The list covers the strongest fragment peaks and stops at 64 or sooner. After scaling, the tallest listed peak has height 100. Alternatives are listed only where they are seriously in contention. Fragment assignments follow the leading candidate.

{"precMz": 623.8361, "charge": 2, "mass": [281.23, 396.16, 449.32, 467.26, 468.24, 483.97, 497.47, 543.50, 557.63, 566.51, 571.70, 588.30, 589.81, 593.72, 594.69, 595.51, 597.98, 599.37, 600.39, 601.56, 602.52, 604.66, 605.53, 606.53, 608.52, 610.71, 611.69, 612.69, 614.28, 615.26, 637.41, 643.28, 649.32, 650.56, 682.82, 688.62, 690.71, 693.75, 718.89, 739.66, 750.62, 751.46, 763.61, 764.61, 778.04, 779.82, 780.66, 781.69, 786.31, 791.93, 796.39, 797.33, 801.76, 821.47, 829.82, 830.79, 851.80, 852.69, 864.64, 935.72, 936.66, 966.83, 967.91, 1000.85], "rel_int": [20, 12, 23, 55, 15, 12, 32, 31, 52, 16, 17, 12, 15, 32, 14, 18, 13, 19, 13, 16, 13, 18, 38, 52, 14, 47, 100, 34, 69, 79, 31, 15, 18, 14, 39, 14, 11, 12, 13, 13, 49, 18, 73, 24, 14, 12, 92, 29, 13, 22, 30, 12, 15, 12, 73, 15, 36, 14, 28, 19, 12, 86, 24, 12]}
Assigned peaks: 281.23 y2 +FD, 396.16 y3 +D, 467.26 y4 +A, 637.41 y6 +GI, 750.62 y7 +L, 864.64 y8 +N, 935.72 y9 +A, 497.47 b5, 610.71 b6 +L, 780.66 b8 +GI, 851.80 b9 +A, 966.83 b10 +D, 615.26 prec-18^2+, 468.24 y4 isotope, 751.46 y7 isotope, 781.69 b8 isotope, 852.69 b9 isotope, 936.66 y9 isotope, 967.91 b10 isotope
Peptide candidates: {"IVVANLGIADFD": "firm, 99%"}
Elemental formula: C57H91N13O18; Precursor mass error: -2.3 ppm; Intensity explained: 38%; Backbone bonds with an ion: 7 of 11; Neutral mass: 1245.658 Da; Order taken from the database: I1-V3, G7-I8, F11-D12

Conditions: The sample was taken from Selaginella moellendorffii. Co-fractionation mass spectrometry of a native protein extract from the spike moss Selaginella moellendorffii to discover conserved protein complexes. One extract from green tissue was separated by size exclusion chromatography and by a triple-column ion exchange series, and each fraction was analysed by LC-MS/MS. Protease for the digest: trypsin. What were the spectra measured on? Orbitrap Fusion Lumos. Expect fragment mass errors of up to 0.5 m/z.